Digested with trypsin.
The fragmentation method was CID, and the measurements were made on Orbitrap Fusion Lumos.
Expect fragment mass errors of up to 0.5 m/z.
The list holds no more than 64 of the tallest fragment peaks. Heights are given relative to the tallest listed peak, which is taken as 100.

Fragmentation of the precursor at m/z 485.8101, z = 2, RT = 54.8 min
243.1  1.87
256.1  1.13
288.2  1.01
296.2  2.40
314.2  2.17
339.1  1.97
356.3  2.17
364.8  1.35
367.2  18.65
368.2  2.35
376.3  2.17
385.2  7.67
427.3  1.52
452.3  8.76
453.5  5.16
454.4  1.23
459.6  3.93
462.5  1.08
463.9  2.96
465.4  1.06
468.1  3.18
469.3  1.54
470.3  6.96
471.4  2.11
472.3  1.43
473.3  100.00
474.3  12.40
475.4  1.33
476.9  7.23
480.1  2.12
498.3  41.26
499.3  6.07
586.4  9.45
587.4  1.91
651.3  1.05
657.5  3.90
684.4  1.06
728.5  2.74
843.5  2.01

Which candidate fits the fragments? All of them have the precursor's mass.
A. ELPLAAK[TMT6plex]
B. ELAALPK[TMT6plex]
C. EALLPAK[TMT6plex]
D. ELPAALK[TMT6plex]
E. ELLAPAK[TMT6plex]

The answer is ELAALPK[TMT6plex], option B. b and y ions with a match: 5 for A, 10 for B, 4 for C, 4 for D and 6 for E.

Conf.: 98%
Annotation:
296.2 b3-H2O
314.2 b3
367.2 b4-H2O
376.3 y1
385.2 b4
470.3 a5
473.3 y2
474.3 y2 M+1
476.9 p-H2O^2
498.3 b5
499.3 b5 M+1
586.4 y3
587.4 y3 M+1
657.5 y4
728.5 y5